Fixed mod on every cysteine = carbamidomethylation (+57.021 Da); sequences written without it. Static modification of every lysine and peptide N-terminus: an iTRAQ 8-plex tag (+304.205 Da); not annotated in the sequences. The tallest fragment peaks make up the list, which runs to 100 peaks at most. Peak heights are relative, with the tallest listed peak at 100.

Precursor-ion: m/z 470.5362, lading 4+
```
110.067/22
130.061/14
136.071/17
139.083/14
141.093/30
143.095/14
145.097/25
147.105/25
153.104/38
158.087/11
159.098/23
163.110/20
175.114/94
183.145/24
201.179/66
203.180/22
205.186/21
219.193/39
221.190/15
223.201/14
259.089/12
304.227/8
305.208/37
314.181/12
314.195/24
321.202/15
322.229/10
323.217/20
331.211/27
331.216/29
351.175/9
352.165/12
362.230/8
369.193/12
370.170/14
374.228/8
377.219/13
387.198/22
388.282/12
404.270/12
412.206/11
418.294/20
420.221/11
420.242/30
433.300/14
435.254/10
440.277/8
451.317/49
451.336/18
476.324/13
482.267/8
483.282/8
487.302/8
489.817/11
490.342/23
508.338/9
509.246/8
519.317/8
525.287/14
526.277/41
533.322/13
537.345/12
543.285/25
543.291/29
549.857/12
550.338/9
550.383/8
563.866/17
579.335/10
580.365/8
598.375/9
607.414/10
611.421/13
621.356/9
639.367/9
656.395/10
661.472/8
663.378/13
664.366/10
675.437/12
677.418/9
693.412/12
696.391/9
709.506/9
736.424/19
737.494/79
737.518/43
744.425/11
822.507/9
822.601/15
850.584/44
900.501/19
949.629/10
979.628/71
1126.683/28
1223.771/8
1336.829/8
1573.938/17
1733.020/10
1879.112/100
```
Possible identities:
1. KIEFPLPDRR - high
PTMs: only the fixed ones | Elemental formula: C72[13C]14H143N23[15N]2O21 | Intensity explained: 30% | Bonds covered: 7 of 9 | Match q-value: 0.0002 | Taxon: Arachis hypogaea | Order not shown by the fragments: P7-D8
Ion assignments: y2 at 331.216 | y4 at 543.291 | y5 at 656.395 | y6(2+) at 377.219 | y7 at 900.501 | b1 at 737.518 | b2 at 850.584 | b3 at 979.628 | b4 at 1126.683 | b4(2+) at 563.866 | b5 at 1223.771 | b6 at 1336.829 | y2-NH3 at 314.195 | y4-H2O at 525.287 | y4-NH3 at 526.277 | y5-NH3 at 639.367 | y6-NH3 at 736.424 | a1 at 709.506 | a2 at 822.601 | precursor at 1879.112 | internal LPDR at 482.267 | tag ion at 305.208

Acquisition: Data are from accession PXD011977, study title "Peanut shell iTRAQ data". The analysed material came from Arachis hypogaea. Recorded for this sample: run type: fraction series; material: shell; extract: high-pH reversed-phase peptide fraction; itraq channels: mixed treatment conditions. Proteins were subjected to digestion with trypsin. The mass spectrometer used for acquisition was TripleTOF 5600.